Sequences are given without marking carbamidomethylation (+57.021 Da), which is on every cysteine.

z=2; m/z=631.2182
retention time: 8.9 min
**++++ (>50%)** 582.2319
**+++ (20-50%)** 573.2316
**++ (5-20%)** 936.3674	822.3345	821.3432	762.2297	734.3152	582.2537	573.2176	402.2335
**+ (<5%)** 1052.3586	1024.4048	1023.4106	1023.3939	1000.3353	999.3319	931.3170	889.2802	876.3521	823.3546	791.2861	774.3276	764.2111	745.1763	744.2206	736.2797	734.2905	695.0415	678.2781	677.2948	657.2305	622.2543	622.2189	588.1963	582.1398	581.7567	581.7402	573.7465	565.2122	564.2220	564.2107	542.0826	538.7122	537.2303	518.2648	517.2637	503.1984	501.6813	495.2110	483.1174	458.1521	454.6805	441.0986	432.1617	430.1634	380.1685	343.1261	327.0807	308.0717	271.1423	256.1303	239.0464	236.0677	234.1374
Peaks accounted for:
precursor-H3PO4^2 582.23
y8 821.34
y7 734.32
y4 402.23
y9 936.37
b8-H3PO4 762.23
y6 677.29
b4-H3PO4 343.13
precursor-H2O^2 622.22
y10-H2O^2 503.20
y5 517.26
b2 239.05
b4 441.10
internal PAS 256.13
y11-H2O^2 538.71
y10 1023.41
b7 745.18
b5-H3PO4 430.16
Candidate: S(ph)ASDSGCDPASK
Probability correct: 0.75
Alternative assignments: SAS(ph)DSGCDPASK, 0.20
Protein: Lysine-specific demethylase 3B (KDM3B, Q7LBC6) | Residues: 289-300 | Taxon: Homo sapiens

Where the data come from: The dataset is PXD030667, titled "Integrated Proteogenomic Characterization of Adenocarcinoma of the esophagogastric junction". Biological source: Homo sapiens. Digestion of the proteins employed trypsin. Which instrument? autoflex.